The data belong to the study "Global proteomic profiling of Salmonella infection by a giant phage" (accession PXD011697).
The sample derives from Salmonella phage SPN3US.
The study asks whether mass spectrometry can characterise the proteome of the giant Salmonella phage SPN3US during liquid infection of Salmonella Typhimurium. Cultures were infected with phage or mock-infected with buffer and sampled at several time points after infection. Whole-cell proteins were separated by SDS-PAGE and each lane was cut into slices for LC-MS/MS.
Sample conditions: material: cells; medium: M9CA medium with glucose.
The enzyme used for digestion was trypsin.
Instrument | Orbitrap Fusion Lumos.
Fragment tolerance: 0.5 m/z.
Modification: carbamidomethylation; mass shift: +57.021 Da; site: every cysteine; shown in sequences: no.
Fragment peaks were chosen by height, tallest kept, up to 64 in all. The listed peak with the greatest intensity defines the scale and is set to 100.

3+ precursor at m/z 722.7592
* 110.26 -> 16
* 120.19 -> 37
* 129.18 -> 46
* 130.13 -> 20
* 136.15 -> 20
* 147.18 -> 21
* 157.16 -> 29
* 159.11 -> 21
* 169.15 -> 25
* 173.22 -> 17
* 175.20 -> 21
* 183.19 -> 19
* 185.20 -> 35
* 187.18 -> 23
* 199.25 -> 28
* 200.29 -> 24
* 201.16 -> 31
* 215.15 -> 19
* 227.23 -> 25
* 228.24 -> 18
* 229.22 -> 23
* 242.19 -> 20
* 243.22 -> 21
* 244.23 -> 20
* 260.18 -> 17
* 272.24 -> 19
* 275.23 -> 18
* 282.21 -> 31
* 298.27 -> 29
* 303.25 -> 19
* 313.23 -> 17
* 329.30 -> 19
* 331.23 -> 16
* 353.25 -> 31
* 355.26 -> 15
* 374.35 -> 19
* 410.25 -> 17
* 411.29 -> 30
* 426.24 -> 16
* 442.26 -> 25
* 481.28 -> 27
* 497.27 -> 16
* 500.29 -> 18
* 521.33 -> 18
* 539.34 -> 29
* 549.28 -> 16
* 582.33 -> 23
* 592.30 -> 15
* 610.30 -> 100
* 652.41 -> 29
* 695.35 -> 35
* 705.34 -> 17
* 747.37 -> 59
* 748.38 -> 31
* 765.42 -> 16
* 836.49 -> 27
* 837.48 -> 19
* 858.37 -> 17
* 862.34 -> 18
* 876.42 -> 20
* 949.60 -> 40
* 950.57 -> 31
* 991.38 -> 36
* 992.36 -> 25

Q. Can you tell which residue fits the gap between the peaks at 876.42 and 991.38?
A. Taking the difference yields 114.96, in agreement with aspartate (D), residue mass 115.03.

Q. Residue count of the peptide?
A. The peptide is 20 residues long.

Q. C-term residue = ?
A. That is lysine (K).

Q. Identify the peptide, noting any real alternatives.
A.
1. ALILKPSLIILDEPTSSLDK (confidence 99%)

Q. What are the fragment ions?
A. 147.18 y1; 549.28 y5; 275.23 y5++; 747.37 y7; 374.35 y7++; 876.42 y8; 991.38 y9; 185.20 b2; 298.27 b3; 411.29 b4; 539.34 b5; 836.49 b8; 949.60 b9; 858.37 y8-H2O; 521.33 b5-H2O; 157.16 a2; 748.38 y7 iso1; 950.57 b9 iso1; 992.36 y9 iso1